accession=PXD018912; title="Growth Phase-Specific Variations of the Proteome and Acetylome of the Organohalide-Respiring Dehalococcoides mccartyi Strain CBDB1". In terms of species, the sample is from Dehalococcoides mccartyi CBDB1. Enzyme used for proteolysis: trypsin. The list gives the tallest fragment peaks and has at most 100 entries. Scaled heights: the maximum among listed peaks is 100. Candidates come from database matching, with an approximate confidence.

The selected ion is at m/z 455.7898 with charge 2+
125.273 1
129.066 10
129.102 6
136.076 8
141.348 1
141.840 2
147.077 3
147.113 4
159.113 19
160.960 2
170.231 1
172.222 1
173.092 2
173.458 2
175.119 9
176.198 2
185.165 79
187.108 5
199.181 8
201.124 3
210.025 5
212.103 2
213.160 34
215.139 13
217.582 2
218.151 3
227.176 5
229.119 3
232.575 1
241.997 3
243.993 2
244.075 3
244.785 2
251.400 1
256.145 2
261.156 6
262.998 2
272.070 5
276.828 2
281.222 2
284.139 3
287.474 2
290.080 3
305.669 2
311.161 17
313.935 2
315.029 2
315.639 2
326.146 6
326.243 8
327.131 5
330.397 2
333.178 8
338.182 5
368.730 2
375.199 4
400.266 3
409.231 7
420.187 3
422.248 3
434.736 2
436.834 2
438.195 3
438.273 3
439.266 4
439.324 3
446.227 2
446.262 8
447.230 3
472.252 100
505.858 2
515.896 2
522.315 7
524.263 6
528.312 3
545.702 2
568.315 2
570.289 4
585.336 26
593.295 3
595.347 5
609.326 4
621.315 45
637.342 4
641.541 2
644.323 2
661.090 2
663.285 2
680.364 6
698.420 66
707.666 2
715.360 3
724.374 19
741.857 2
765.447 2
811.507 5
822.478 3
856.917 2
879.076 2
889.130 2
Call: VIILPNNK
Assignment confidence: 0.99
Other possibilities: none
Formula: C42H75N11O11; Calculated monoisotopic mass: 909.5648 Da; Error: +0.3 ppm; Bonds covered: 7 of 7; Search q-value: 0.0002; From protein: DAK2 domain protein (cbdbA1187, A0A916KMW4); Location: 378-385; Taxon: Dehalococcoides mccartyi; Measured neutral mass: 909.565 Da; Residues whose order the peaks leave open: none
Annotated peaks:
129.102  y_1-H2O
147.113  y_1
185.165  a_2
199.181  int. II-CO
212.103  int. PN
213.160  b_2
227.176  int. II
261.156  y_2
326.146  int. PNN
326.243  b_3
375.199  y_3
438.273  int. ILPN
439.324  b_4
472.252  y_4
568.315  y_5-NH3
585.336  y_5
698.420  y_6
811.507  y_7